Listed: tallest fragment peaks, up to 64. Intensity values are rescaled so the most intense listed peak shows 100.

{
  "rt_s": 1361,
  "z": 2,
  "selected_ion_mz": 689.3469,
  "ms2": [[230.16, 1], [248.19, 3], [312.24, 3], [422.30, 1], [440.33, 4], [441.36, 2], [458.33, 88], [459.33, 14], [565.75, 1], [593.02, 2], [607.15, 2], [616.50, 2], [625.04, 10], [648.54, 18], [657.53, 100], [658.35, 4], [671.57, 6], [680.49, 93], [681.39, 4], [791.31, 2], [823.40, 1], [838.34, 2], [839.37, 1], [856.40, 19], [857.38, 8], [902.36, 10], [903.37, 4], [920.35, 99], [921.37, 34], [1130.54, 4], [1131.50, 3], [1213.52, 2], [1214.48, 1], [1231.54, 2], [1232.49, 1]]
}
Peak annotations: 248.19: y2 +TK; 458.33: y4 +PL; 625.04: y10++; 920.35: b7; 1130.54: b9 +PL; 1231.54: b10 +T; 230.16: y2-H2O; 440.33: y4-H2O; 902.36: b7-H2O; 1213.52: b10-H2O; 680.49: parent-H2O++; 459.33: y4 13C; 921.37: b7 13C; 1131.50: b9 13C; 1232.49: b10 13C
Assignment: EC[+57.0215]LVM[+15.9949]RDPLTK (0.85); else anything else (0.15)
Precursor error: +0.0 ppm
Matched intensity: 67%
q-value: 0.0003
Neutral mass: 1376.679 Da
Residues whose order the peaks leave open: C2-D7, P8-L9

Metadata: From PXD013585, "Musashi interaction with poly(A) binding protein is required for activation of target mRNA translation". This one is from Xenopus laevis. Experimental condition: material: oocytes; extract: glutathione pull-down, in-gel tryptic digest. Proteolysis: trypsin. Run on LTQ Orbitrap Velos. The fragment scans are low resolution (about ±0.5 m/z).